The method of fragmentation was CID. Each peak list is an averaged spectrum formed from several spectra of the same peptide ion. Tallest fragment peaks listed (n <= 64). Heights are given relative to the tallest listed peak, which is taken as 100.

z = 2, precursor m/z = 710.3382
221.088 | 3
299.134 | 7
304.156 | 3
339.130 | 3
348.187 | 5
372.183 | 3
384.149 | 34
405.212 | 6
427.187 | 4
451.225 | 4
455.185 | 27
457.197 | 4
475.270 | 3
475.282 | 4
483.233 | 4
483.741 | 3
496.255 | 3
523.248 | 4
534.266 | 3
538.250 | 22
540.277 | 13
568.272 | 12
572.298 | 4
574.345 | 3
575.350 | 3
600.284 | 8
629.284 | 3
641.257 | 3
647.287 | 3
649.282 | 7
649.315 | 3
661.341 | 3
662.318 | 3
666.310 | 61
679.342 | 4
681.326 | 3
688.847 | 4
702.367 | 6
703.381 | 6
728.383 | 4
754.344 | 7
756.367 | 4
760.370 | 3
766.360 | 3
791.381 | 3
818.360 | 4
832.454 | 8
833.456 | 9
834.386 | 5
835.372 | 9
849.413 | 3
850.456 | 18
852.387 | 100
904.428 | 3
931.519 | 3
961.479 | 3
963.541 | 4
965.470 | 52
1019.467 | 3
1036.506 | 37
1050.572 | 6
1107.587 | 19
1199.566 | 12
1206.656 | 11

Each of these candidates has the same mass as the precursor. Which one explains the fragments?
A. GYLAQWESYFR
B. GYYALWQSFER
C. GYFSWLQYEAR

B, GYYALWQSFER. b and y ions matched in the spectrum: 5 for A, 15 for B and 10 for C.

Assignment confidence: 99%
Peak labels:
b2	221.088
y2	304.156
int(YAL)	348.187
b3	384.149
a4	427.187
y3	451.225
b4	455.185
y7++	483.233
y7++ 13C	483.741
int(YALW)	534.266
y4	538.250
a5	540.277
b5	568.272
y9++	600.284
y5-NH3	649.282
y5	666.310
b6	754.344
y6	852.387
y7	965.470
y8-NH3	1019.467
y8	1036.506
y9	1199.566